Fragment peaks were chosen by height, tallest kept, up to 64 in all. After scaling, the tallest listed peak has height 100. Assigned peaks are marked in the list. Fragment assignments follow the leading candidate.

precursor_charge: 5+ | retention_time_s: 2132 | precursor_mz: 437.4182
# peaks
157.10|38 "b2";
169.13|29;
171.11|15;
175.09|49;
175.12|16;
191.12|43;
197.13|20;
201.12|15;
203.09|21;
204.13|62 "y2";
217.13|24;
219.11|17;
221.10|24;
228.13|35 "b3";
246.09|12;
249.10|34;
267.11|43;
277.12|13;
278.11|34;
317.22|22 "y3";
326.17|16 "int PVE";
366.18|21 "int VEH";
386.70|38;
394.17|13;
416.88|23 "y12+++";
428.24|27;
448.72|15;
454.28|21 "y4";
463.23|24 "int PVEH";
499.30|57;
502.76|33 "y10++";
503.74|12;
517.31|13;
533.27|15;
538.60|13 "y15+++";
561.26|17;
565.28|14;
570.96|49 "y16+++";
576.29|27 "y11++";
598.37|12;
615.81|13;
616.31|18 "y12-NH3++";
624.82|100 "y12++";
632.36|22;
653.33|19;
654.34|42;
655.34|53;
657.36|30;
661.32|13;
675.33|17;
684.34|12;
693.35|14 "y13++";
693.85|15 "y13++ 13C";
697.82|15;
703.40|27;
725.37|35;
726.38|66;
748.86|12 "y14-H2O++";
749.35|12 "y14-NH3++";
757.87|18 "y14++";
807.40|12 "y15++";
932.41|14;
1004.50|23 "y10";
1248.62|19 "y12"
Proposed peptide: GVAMNPVEHPFGGGNHQHIGK, secure, 99%
Precursor error: +2.6 ppm
Backbone bonds with an ion: 12 of 20
Neutral mass: 2182.055 Da
Order not shown by the fragments: G1-V2, M4-N5, G12-Q17, G20-K21

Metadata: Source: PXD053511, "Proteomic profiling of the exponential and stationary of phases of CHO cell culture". This sample is of Cricetulus griseus origin. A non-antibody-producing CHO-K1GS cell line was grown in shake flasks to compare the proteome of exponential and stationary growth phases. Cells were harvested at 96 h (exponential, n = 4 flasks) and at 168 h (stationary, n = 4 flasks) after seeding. Conditions of this sample: strain: CHO-K1GS (non-antibody producing); material: cell pellet; medium: CD FortiCHO with 4 mM L-glutamine; treatment: cycloheximide before harvest; dose: 100 µg/ml for 5 min; time: 96 h (exponential phase). Protease for the digest: trypsin. Setup: Orbitrap Eclipse, HCD.